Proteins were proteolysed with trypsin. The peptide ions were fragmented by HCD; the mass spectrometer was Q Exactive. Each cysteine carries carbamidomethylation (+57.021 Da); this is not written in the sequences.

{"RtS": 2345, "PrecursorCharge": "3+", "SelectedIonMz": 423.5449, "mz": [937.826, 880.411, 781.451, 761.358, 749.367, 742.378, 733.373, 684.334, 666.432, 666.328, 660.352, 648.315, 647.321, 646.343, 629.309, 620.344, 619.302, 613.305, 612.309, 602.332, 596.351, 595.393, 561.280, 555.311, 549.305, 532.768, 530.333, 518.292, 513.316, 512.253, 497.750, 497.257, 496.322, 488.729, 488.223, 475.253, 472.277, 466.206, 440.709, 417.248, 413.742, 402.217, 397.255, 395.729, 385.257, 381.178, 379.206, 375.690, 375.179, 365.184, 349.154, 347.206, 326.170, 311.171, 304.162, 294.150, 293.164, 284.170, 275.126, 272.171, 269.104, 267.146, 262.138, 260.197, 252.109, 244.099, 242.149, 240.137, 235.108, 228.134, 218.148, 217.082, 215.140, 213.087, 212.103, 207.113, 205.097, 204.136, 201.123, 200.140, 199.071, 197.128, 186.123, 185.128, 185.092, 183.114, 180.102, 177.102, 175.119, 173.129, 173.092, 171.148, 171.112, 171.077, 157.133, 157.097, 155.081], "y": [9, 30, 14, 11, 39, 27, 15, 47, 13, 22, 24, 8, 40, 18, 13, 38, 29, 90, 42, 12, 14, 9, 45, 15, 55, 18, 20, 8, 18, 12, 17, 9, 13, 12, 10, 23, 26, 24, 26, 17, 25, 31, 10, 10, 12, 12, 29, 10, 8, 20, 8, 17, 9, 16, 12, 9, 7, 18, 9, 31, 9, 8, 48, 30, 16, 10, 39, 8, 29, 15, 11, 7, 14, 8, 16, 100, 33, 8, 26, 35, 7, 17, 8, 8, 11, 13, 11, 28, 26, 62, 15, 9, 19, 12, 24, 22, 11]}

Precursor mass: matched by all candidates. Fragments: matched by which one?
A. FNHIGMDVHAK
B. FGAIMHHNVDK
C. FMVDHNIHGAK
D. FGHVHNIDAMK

Selected: B, FGAIMHHNVDK. Matches (b and y ions) = 3 for A, 10 for B, 2 for C and 3 for D.

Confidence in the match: high
Peak identities: 177.102 (a(2)), 205.097 (b(2)), 262.138 (y(2)), 440.709 (y(7) 2+), 475.253 (y(4)), 488.729 (y(8)-NH3 2+), 497.257 (y(8) 2+), 532.768 (y(9) 2+), 561.280 (y(10) 2+), 612.309 (y(5)), 749.367 (y(6)), 880.411 (y(7))
Further peaks fit a co-eluting peptide: YATFM(ox)AK (2+, m/z 424.20): 218.148 (y(2)), 235.108 (b(2)), 365.184 (y(3)), 512.253 (y(4)), 613.305 (y(5)), 684.334 (y(6))